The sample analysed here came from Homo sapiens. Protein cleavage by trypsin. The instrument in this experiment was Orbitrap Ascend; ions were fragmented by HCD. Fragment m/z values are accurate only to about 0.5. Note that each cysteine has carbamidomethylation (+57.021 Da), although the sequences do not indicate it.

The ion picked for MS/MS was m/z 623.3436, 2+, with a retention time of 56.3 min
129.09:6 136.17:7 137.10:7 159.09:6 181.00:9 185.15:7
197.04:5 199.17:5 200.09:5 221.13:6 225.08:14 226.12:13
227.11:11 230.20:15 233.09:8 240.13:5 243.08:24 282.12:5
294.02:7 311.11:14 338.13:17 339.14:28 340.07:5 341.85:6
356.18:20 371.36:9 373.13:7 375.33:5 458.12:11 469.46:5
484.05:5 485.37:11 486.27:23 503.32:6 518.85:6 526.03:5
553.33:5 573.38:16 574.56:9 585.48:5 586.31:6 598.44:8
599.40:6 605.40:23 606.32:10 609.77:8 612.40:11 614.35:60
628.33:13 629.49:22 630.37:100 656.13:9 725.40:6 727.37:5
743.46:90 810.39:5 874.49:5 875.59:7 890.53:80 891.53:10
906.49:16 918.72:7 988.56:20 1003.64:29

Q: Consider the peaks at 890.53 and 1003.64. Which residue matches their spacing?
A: Measured gap 113.11 versus residue mass 113.08: a match to leucine or isoleucine (L/I).

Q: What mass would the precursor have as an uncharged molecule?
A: With 1.00728 as the proton mass, (m/z − 1.00728) × 2 = 1244.673 Da.

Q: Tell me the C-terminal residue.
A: Arginine [R].

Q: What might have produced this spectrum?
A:
- QNLFLGSLTSR(+10.01) (confidence 99%)

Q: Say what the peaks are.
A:
mz,ion
185.15,y1
373.13,y3
573.38,y5
630.37,y6
743.46,y7
890.53,y8
1003.64,y9
243.08,b2
356.18,b3
503.32,b4
612.40,y6-H2O
725.40,y7-H2O
225.08,b2-H2O
338.13,b3-H2O
339.14,b3-NH3
485.37,b4-H2O
598.44,b5-H2O
486.27,y4 or b4-NH3
614.35,parent-H2O++
891.53,y8 isotope

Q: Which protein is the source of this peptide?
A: Mitochondrial import inner membrane translocase subunit TIM50 (TIMM50, Q3ZCQ8), residues 335 to 345.

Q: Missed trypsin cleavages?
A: The peptide contains none.

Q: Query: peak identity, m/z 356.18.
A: m/z 356.18 is b3: the first 3 residues (QNL), charge 1+.

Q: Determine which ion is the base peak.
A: The annotation at m/z 630.37 is y6, which stands for the last 6 residues (GSLTSR), charge 1+.